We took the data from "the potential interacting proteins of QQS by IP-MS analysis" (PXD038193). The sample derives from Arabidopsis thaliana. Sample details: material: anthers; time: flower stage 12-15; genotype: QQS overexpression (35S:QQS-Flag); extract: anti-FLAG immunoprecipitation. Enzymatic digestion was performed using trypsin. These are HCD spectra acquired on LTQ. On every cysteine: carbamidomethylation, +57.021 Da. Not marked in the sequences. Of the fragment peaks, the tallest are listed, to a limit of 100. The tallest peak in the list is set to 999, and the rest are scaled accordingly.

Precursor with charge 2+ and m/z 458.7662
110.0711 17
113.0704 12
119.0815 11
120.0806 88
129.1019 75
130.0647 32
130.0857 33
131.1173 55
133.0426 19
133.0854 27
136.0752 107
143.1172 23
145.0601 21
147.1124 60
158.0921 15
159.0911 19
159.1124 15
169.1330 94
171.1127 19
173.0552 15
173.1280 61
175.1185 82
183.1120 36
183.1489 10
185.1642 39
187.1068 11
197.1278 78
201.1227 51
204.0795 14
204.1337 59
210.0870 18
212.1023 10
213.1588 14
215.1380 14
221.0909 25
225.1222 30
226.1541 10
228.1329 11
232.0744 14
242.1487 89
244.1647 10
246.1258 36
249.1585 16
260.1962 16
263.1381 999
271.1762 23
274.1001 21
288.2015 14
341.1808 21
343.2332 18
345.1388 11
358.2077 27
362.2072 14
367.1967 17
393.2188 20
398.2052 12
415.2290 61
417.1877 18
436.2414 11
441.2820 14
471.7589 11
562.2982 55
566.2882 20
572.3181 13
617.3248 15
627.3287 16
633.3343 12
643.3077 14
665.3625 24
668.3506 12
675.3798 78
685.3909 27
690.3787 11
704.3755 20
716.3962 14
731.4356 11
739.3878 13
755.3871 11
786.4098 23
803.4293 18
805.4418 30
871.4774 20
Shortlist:
  IQIFGPNK, probability 50%
  LQIFGPNK, probability 50%
Measured neutral mass: 915.518 Da
Peak annotations (first sequence):
120.0806	imm. F
129.1019	y1-H2O+
130.0857	y1-NH3+
147.1124	y1+
225.1222	b2-NH3+
242.1487	b2+
341.1808	y3-NH3+
358.2077	y3+
398.2052	y4-NH3+
415.2290	y4+
562.2982	y5+
675.3798	y6+
786.4098	y7-NH3+